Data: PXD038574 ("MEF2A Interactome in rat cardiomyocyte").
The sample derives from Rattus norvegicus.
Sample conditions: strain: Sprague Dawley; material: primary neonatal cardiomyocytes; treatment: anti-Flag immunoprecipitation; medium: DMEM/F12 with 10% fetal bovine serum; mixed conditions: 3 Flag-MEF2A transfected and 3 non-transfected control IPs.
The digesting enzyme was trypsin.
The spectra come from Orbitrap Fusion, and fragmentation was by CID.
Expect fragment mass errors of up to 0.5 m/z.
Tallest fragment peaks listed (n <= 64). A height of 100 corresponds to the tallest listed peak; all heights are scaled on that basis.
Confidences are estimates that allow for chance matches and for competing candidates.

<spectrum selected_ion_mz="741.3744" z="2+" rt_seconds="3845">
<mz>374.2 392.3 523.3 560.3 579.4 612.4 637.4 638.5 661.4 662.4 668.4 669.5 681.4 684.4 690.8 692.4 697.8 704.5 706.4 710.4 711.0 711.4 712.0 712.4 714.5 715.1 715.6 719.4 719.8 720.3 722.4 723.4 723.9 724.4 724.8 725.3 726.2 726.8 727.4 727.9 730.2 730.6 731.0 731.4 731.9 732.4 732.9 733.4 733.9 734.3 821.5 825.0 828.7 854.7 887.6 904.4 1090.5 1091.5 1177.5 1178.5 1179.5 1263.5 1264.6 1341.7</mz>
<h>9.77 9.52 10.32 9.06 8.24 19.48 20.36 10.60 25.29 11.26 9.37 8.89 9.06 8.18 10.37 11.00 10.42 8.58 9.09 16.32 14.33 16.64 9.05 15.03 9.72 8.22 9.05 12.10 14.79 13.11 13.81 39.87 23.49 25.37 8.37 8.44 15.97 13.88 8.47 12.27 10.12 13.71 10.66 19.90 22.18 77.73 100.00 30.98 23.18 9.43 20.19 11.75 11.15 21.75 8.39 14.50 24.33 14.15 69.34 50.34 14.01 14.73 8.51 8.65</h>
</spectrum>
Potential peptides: {"[+304.2054]-SWNETFHTR": "highly likely"}
PTMs: an iTRAQ 8-plex tag on the N-terminus
Molecular formula: C59[13C]7H96N19[15N]O19
Calculated mass: 1480.7366 Da
Matched intensity: 21%
Bonds covered: 4 of 8
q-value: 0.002
Order not shown by the fragments: T5-R9
What each peak is:
b1	392.3
y4 or b2-H2O	560.3
y5	661.4
y5 13C	662.4
b3	692.4
prec-H2O 2+	732.9
b4	821.5
y7	904.4
y8	1090.5
y8 13C	1091.5